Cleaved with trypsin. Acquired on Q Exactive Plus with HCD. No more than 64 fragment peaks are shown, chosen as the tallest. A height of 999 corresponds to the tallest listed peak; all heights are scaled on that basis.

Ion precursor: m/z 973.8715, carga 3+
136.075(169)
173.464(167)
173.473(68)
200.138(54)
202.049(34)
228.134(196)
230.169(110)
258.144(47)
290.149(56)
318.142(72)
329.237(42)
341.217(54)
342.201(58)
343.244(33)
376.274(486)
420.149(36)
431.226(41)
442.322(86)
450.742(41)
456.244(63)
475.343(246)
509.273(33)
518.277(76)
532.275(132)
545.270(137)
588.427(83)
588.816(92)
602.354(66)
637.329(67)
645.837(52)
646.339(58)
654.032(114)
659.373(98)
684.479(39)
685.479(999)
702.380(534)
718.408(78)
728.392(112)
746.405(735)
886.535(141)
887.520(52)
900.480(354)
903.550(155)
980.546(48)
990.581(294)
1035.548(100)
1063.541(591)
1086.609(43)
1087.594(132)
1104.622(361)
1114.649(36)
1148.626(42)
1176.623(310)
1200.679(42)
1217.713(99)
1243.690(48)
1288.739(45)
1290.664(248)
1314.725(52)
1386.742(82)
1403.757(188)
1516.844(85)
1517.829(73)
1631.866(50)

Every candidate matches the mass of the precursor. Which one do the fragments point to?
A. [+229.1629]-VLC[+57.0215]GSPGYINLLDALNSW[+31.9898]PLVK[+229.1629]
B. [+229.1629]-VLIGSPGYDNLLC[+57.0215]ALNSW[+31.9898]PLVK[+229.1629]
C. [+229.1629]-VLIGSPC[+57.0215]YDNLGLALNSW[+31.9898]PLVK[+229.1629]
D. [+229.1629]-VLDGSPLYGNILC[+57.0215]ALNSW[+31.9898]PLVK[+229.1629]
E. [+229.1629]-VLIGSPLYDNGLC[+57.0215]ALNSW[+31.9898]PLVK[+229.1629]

Choice A ([+229.1629]-VLC[+57.0215]GSPGYINLLDALNSW[+31.9898]PLVK[+229.1629]). Match counts for b and y ions: 24 for A, 13 for B, 13 for C, 13 for D and 13 for E.

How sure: 0.90
Peak labels: immonium Y 136.075 | int(IN-CO) 200.138 | int(IN) 228.134 | cleaved tag 230.169 | int(PGY) 318.142 | b(1) 329.237 | int(INL) 341.217 | int(LLD) 342.201 | y(4)++ 343.244 | y(1) 376.274 | int(NSW[+31.9898]) 420.149 | int(PGYI) 431.226 | b(2) 442.322 | int(NLLD) 456.244 | y(2) 475.343 | int(PGYIN) 545.270 | y(3) 588.427 | b(3) 602.354 | b(4) 659.373 | y(4) 685.479 | y(10)++ 702.380 | a(5) 718.408 | b(5)-H2O 728.392 | b(5) 746.405 | b(7) 900.480 | y(5) 903.550 | y(6) 990.581 | a(8) 1035.548 | b(8) 1063.541 | y(7)-H2O 1086.609 | y(17)++ 1087.594 | y(7) 1104.622 | a(9) 1148.626 | b(9) 1176.623 | y(8)-NH3 1200.679 | y(8) 1217.713 | y(9) 1288.739 | b(10) 1290.664 | b(11)-NH3 1386.742 | b(11) 1403.757 | b(12) 1516.844 | b(13) 1631.866